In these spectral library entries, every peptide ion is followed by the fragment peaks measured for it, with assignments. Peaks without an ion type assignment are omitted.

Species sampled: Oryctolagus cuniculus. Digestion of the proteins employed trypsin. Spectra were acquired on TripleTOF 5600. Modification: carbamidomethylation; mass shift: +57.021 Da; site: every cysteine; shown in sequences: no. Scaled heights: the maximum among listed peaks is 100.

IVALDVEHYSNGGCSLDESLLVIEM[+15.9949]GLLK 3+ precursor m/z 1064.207
peak_mz 185.165 i 75 ion a(2) / peak_mz 201.124 i 22 ion int(SL) / peak_mz 213.160 i 100 ion b(2) / peak_mz 229.119 i 25 ion int(LD) / peak_mz 243.133 i 22 ion int(IE) /
peak_mz 260.195 i 23 ion y(2) / peak_mz 284.197 i 61 ion b(3) / peak_mz 314.099 i 37 ion int(DES-H2O) / peak_mz 332.108 i 26 ion int(DES) / peak_mz 430.305 i 45 ion y(4) /
peak_mz 445.192 i 27 ion int(SLDE) / peak_mz 481.208 i 36 ion int(DVEH) / peak_mz 512.311 i 29 ion b(5) / peak_mz 513.342 i 43 ion y(5)-CH4SO / peak_mz 577.334 i 38 ion y(5) /
peak_mz 642.382 i 52 ion y(6)-CH4SO / peak_mz 706.389 i 55 ion y(6) / peak_mz 819.463 i 76 ion y(7) / peak_mz 877.484 i 38 ion b(8) / peak_mz 918.536 i 69 ion y(8) /
peak_mz 967.620 i 75 ion y(9)-CH4SO / peak_mz 1031.618 i 46 ion y(9) / peak_mz 1040.537 i 35 ion b(9) / peak_mz 1127.571 i 32 ion b(10) / peak_mz 1241.612 i 29 ion b(11)
Conf.: 0.99

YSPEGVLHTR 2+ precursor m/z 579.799
peak_mz 136.075 i 27 ion Imm-Y / peak_mz 199.107 i 11 ion int(PE-CO) / peak_mz 227.102 i 13 ion int(PE) / peak_mz 251.103 i 7 ion b(2) / peak_mz 251.149 i 8 ion int(LH) /
peak_mz 259.137 i 5 ion y(2)-NH3 / peak_mz 284.125 i 15 ion int(PEG) / peak_mz 396.195 i 11 ion y(3)-NH3 / peak_mz 413.225 i 16 ion y(3) / peak_mz 454.751 i 45 ion y(8) 2+ /
peak_mz 498.267 i 5 ion y(9) 2+ / peak_mz 508.301 i 5 ion y(4)-H2O / peak_mz 526.314 i 28 ion y(4) / peak_mz 625.369 i 10 ion y(5) / peak_mz 633.334 i 7 ion int(PEGVLH) /
peak_mz 665.379 i 13 ion y(6)-NH3 / peak_mz 682.396 i 100 ion y(6) / peak_mz 811.444 i 85 ion y(7) / peak_mz 908.498 i 69 ion y(8) / peak_mz 995.535 i 8 ion y(9)
Conf.: 0.99

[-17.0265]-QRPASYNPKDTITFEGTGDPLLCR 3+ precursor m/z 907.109
peak_mz 120.079 i 8 ion Imm-F / peak_mz 211.143 i 5 ion int(PL) / peak_mz 240.145 i 5 ion a(2) / peak_mz 268.141 i 11 ion b(2) / peak_mz 318.120 i 5 ion y(2)-NH3 /
peak_mz 335.149 i 4 ion y(2) / peak_mz 341.180 i 6 ion int(PKD) / peak_mz 436.232 i 6 ion b(4) / peak_mz 506.227 i 5 ion b(5)-NH3 / peak_mz 523.266 i 10 ion b(5) /
peak_mz 561.781 i 4 ion b(10)-H2O 2+ / peak_mz 570.774 i 4 ion b(10) 2+ / peak_mz 641.337 i 8 ion y(5)-NH3 / peak_mz 658.370 i 100 ion y(5) / peak_mz 686.330 i 17 ion b(6) /
peak_mz 772.374 i 19 ion a(7) / peak_mz 773.399 i 4 ion y(6) / peak_mz 800.369 i 48 ion b(7) / peak_mz 830.412 i 5 ion y(7) / peak_mz 914.448 i 21 ion y(8)-NH3 /
peak_mz 988.497 i 16 ion y(9) / peak_mz 1117.540 i 13 ion y(10) / peak_mz 1140.523 i 12 ion b(10) / peak_mz 1264.596 i 10 ion y(11) / peak_mz 1365.633 i 11 ion y(12)
Conf.: 0.99

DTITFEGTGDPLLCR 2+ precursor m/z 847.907
peak_mz 120.080 i 11 ion Imm-F / peak_mz 175.119 i 11 ion y(1) / peak_mz 189.086 i 14 ion a(2) / peak_mz 199.070 i 13 ion b(2)-H2O / peak_mz 217.083 i 29 ion b(2) /
peak_mz 312.154 i 18 ion b(3)-H2O / peak_mz 318.123 i 12 ion y(2)-NH3 / peak_mz 324.227 i 10 ion int(PLL) / peak_mz 330.168 i 11 ion b(3) / peak_mz 335.147 i 13 ion y(2) /
peak_mz 413.202 i 25 ion b(4)-H2O / peak_mz 431.214 i 17 ion b(4) / peak_mz 448.225 i 10 ion y(3) / peak_mz 641.347 i 8 ion y(5)-NH3 / peak_mz 658.370 i 100 ion y(5) /
peak_mz 988.500 i 9 ion y(9)
Conf.: 0.99